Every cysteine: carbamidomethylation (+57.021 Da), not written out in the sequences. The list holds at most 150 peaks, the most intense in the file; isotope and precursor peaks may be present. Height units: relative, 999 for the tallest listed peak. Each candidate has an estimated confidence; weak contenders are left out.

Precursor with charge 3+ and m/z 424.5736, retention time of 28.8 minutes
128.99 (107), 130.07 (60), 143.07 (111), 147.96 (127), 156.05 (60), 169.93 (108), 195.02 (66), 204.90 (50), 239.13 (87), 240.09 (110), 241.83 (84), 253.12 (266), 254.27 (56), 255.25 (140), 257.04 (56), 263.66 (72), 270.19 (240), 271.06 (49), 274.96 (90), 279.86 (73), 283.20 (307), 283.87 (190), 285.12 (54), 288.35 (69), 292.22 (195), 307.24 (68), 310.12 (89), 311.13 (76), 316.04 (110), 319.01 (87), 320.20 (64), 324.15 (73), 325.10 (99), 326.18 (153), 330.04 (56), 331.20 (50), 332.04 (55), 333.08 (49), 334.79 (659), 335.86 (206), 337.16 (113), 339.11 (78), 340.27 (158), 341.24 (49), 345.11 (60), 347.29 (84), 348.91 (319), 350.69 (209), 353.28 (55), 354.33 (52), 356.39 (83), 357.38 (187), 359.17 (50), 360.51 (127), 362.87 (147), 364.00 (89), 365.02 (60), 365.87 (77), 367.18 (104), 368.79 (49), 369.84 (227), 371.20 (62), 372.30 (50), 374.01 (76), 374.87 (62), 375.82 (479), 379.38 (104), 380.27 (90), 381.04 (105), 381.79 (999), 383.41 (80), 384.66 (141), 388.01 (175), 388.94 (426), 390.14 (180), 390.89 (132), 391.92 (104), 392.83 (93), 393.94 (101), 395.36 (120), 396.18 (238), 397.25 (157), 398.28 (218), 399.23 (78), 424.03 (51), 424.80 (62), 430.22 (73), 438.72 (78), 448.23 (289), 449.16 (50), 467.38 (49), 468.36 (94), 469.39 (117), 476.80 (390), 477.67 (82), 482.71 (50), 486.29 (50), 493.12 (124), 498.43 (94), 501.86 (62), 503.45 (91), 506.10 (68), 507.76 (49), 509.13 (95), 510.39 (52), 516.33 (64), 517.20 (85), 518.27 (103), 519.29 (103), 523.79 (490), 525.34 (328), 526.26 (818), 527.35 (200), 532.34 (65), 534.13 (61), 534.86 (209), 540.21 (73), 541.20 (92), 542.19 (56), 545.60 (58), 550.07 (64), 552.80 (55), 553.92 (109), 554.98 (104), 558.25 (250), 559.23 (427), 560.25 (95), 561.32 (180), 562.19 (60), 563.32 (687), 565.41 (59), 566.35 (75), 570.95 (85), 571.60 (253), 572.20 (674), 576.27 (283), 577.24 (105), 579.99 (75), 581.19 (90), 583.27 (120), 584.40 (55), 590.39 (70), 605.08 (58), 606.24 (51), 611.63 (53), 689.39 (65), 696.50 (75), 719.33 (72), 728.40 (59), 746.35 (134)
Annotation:
mz,ion
270.19,b2
283.20,b5-H2O(2+)
292.22,b5(2+) or y8(3+)
348.91,b6(2+)
375.82,b10(3+)
398.28,b3
399.23,b3 isotope
430.22,y4-H2O
448.23,y4
449.16,y4 isotope
476.80,b8(2+)
525.34,b9-H2O(2+)
526.26,b4
527.35,b4 isotope
563.32,b10(2+)
576.27,y5
577.24,y5 isotope
689.39,y6
696.50,b6
746.35,y7
Plausible peptides: {"LRQKGLQKN[+0.9840]GE": "95%"}
Calculated monoisotopic mass: 1270.6993 Da | Precursor error: -0.3 ppm | Bonds covered: 8 of 10 | Neutral mass: 1270.699 Da | Order not fixed by the main ion series: L1-R2, N9-G10

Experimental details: In terms of species, the sample is from Schizosaccharomyces pombe OY26. The sample: strain: oy26; material: whole cell lysate; extract: in-gel digest with GluC. Proteolysis was carried out with Glu-C. The spectra come from LTQ Orbitrap Elite, and fragmentation was by CID. Fragment m/z values are accurate only to about 0.5.